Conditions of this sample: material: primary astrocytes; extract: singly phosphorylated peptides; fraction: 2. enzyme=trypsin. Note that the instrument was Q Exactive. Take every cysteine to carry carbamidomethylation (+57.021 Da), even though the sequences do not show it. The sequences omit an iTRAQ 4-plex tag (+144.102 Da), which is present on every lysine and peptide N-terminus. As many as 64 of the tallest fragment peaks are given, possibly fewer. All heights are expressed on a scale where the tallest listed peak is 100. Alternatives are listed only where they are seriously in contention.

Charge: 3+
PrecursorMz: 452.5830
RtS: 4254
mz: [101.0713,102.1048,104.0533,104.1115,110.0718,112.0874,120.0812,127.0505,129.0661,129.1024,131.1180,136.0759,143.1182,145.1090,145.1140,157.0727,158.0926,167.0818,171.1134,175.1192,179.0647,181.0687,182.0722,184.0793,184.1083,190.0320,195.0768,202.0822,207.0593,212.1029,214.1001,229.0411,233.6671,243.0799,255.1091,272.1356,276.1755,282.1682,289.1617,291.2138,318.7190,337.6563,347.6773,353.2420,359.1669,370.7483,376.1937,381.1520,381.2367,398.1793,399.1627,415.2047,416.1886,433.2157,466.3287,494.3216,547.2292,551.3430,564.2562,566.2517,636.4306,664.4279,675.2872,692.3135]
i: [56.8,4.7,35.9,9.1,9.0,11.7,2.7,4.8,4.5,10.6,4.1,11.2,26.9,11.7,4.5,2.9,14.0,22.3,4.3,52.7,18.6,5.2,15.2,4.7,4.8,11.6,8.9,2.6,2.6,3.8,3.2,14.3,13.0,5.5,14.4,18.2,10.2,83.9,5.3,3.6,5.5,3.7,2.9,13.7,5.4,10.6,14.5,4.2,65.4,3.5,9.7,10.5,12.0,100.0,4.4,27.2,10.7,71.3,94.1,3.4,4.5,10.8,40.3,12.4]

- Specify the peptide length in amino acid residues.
  Peptide length = 11 residues.

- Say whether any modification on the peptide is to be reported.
  No modification to report.

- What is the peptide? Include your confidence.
  1. HVIGLQMGSNR (very high)

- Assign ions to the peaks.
  101.0713 imm Q, 104.0533 imm M, 110.0718 imm H, 112.0874 imm R-NH3, 143.1182 int. IG-CO, 145.1090 whole tag, 158.0926 y1-NH3, 171.1134 int. IG, 175.1192 y1, 202.0822 int. SN, 272.1356 y2-NH3, 276.1755 b4 2+, 282.1682 b1, 289.1617 y2, 337.6563 y6-H2O 2+, 353.2420 a2, 359.1669 y3-NH3, 376.1937 y3, 381.2367 b2, 415.2047 y4-H2O, 416.1886 y4-NH3, 433.2157 y4, 466.3287 a3, 494.3216 b3, 547.2292 y5-NH3, 551.3430 b4, 564.2562 y5, 636.4306 a5, 664.4279 b5, 675.2872 y6-NH3, 692.3135 y6

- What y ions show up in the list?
  y1, y2, y3, y4, y5 and y6.